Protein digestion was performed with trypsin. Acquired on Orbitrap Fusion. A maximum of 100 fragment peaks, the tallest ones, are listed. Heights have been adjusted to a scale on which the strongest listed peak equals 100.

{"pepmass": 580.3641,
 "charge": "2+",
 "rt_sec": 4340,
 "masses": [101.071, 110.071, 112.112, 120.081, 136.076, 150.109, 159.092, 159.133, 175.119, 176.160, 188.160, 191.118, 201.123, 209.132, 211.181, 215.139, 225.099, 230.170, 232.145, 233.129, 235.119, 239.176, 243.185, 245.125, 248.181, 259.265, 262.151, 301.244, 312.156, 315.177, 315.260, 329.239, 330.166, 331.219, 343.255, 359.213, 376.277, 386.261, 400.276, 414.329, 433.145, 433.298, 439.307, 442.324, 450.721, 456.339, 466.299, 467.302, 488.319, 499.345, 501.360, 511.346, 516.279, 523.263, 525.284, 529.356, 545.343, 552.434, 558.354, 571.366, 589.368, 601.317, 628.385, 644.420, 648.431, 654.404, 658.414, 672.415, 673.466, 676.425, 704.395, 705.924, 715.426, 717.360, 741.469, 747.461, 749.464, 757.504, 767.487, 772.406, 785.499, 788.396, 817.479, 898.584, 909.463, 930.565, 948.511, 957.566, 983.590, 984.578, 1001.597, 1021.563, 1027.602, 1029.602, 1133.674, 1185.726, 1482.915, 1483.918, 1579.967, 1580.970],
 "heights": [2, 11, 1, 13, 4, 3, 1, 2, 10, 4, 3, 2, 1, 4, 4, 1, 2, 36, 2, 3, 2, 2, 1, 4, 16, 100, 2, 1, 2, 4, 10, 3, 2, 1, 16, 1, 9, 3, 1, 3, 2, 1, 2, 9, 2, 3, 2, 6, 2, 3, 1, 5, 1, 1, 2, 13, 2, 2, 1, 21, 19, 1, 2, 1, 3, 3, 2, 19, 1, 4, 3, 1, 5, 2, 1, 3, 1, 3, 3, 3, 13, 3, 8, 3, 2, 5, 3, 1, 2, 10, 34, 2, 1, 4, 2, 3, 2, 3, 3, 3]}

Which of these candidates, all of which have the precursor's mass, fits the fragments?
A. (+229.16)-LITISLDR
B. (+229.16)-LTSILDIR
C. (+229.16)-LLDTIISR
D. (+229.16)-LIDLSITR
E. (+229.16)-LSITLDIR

Answer: C ((+229.16)-LLDTIISR). In terms of matched b and y ions, the counts are 6 for A, 5 for B, 12 for C, 7 for D and 5 for E.

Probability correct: 99%
Peaks accounted for: 175.119 y1, 262.151 y2, 488.319 y4, 589.368 y5, 704.395 y6, 817.479 y7, 343.255 b1, 456.339 b2, 571.366 b3, 672.415 b4, 785.499 b5, 898.584 b6, 245.125 y2-NH3, 654.404 b4-H2O, 767.487 b5-H2O, 315.260 a1, 644.420 a4, 757.504 a5, 312.156 internal-LDT-H2O, 330.166 internal-LDT, 230.170 whole tag